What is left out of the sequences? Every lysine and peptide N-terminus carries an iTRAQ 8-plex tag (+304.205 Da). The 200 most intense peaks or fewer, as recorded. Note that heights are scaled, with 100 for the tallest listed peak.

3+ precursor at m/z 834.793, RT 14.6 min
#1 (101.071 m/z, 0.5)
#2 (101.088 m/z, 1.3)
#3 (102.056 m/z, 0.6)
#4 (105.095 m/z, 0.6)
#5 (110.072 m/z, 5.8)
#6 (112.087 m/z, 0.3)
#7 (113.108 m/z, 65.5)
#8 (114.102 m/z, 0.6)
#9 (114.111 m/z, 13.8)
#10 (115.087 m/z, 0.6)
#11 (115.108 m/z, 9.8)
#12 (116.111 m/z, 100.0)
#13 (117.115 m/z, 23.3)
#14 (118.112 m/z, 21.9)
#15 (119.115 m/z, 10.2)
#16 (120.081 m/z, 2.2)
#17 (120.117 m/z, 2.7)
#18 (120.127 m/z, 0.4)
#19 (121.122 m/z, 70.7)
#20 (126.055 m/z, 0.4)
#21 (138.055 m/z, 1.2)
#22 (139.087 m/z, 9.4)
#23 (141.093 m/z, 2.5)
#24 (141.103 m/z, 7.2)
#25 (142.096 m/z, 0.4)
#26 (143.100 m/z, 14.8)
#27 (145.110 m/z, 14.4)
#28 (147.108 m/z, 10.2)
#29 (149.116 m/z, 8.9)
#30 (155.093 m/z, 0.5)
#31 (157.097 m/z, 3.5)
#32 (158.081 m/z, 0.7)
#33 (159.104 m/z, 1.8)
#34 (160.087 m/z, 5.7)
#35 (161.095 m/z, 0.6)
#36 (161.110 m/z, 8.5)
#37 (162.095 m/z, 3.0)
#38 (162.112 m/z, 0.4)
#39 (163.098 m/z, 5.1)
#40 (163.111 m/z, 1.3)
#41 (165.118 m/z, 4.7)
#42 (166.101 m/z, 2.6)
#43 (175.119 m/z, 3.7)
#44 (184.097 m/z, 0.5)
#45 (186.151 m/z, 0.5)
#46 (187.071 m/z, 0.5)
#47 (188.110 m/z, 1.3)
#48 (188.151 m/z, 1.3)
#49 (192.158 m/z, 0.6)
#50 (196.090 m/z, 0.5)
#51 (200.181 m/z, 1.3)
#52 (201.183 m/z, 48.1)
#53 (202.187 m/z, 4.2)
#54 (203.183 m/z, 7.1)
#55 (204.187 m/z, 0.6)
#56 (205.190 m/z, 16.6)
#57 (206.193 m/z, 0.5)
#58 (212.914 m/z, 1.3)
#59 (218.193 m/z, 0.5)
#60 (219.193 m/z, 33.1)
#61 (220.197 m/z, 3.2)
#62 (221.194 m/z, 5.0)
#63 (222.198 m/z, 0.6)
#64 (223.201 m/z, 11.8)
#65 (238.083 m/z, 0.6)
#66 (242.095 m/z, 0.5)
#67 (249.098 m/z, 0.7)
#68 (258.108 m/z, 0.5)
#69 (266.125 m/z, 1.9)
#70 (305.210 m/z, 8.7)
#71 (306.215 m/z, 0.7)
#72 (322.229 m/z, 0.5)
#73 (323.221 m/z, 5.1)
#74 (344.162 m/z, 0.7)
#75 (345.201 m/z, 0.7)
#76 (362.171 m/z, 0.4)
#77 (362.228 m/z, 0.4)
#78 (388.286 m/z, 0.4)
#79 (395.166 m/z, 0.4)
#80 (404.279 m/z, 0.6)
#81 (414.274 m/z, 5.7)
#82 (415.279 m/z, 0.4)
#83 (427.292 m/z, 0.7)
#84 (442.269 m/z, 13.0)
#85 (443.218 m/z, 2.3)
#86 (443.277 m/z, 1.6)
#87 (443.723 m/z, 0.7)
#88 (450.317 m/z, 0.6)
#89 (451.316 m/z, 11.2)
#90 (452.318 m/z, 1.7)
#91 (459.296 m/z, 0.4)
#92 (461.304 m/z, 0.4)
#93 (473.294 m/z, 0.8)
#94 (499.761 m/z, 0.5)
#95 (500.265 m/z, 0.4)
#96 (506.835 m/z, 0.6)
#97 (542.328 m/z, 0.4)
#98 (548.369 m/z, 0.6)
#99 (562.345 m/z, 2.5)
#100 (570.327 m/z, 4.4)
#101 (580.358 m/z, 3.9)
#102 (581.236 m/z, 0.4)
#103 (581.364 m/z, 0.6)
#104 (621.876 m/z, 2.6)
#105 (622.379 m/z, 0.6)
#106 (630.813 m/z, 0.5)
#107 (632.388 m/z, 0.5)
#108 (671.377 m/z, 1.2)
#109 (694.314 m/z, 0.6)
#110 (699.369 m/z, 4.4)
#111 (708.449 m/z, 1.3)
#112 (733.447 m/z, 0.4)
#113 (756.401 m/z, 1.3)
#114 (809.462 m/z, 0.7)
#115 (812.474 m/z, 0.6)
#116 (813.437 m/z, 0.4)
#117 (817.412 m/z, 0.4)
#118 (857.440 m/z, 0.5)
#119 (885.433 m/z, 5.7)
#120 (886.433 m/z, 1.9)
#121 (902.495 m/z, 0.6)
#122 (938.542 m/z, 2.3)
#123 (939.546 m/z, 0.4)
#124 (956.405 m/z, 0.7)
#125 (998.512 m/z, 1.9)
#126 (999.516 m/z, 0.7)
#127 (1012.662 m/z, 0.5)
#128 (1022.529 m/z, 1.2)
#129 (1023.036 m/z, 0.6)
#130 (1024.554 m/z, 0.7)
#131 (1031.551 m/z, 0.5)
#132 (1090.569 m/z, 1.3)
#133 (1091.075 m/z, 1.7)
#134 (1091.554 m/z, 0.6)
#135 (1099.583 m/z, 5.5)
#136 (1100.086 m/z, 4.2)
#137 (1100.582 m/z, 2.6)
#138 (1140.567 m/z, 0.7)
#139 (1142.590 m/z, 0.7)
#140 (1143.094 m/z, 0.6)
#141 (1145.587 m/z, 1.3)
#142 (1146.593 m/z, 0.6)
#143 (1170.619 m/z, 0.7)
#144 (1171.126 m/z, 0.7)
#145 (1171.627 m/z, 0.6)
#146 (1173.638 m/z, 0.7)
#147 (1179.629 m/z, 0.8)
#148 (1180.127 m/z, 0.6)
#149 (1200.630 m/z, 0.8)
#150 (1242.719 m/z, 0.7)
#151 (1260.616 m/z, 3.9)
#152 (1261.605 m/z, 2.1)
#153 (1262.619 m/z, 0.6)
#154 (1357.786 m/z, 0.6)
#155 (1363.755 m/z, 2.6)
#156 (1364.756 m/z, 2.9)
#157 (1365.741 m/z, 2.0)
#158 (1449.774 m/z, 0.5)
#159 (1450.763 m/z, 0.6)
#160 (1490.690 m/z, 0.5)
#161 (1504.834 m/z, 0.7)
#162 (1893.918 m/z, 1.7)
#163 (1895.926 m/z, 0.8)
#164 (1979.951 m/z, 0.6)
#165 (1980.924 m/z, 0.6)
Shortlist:
1. HQEGEIFDTEKEK	0.99
Modifications: only the fixed ones
Formula: C89[13C]21H176N27[15N]3O35
Calculated monoisotopic mass: 2501.3530 Da
Cleavages seen: 11 of 12
Organism: Acanthochromis polyacanthus
Fragment assignments:
101.071  immonium Q
102.056  immonium E
110.072  immonium H
113.108  tag reporter
114.102  tag reporter
114.111  tag reporter
115.108  tag reporter
116.111  tag reporter
117.115  tag reporter
118.112  tag reporter
119.115  tag reporter
120.117  tag reporter
121.122  tag reporter
305.210  intact tag
306.215  intact tag M+1
414.274  a1
415.279  a1 M+1
442.269  b1
443.218  b5^2
443.277  b1 M+1
443.723  b5^2 M+1
451.316  y1
452.318  y1 M+1
499.761  b6^2
500.265  b6^2 M+1
506.835  y3^2
542.328  a2
562.345  y2-H2O
570.327  b2
580.358  y2
581.364  y2 M+1
621.876  y5^2
622.379  y5^2 M+1
630.813  b8^2
671.377  a3
699.369  b3
756.401  b4
809.462  y8^2
857.440  a5
885.433  b5
886.433  b5 M+1
902.495  y10^2
998.512  b6
999.516  b6 M+1
1012.662  y3
1022.529  y12-NH3^2
1023.036  y12-NH3^2 M+1
1145.587  b7
1146.593  b7 M+1
1260.616  b8
1357.786  y6
1490.690  b10
1504.834  y7

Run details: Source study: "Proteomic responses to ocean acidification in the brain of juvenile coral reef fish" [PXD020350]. The origin of the sample is Acanthochromis polyacanthus. The sample: material: whole brain; time: juvenile, 5 weeks old; extract: protein, tryptic peptides, SCX fractionated; mixed channels: control and elevated CO2 (short-term, long-term, inter-generational) for sensitive and tolerant parental phenotypes. The peptides come from proteins digested with trypsin. MS used: Q Exactive HF.